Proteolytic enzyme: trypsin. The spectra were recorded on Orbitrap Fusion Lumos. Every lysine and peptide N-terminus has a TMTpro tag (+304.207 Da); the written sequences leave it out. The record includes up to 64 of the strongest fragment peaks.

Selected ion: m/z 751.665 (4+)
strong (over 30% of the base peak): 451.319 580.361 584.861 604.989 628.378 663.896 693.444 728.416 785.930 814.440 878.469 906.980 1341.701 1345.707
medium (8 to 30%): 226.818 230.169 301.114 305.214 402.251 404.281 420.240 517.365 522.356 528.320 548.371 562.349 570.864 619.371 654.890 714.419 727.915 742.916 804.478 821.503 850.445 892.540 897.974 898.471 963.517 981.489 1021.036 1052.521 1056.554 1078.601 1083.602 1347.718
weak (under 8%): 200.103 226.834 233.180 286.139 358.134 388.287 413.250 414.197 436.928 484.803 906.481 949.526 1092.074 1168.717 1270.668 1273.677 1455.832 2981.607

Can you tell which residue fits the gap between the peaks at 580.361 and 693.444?
The separation is 113.083, consistent with leucine or isoleucine (L/I) at residue mass 113.084.

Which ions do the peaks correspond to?
451.319,y1 +K
580.361,y2 +E
693.444,y3 +L
821.503,y4 +Q
892.540,y5 +A
1078.601,y7 +DA
484.803,b4^2
528.320,b5^2 +S
1168.717,b6 +I
584.861,b6^2
628.378,b7^2 +S
663.896,b8^2 +A
1455.832,b9 +E
728.416,b9^2
785.930,b10^2 +N[Deamidated]
814.440,b11^2 +G
878.469,b12^2 +Q
906.980,b13^2 +G
963.517,b14^2 +I
1021.036,b15^2 +D
1056.554,b16^2 +A
1092.074,b17^2 +A
562.349,y2-H2O
804.478,y4-NH3
402.251,y4-H2O^2
619.371,b7-H2O^2
654.890,b8-H2O^2
897.974,b13-H2O^2
898.471,b13-NH3^2
200.103,int AQ
286.139,int GID
301.114,int N[Deamidated]GQ
358.134,int N[Deamidated]GQG
414.197,int QGID
305.214,whole tag

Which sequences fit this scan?
#1 KGSSSISAEN[Deamidated]GQGIDAAQLEK (confidence 0.99)

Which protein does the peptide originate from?
Uncharacterized protein (Bd2687, Q6MJT1), residues 41 to 61.

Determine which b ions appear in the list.
b4, b5, b6, b7, b8, b9, b10, b11, b12, b13, b14, b15, b16 and b17.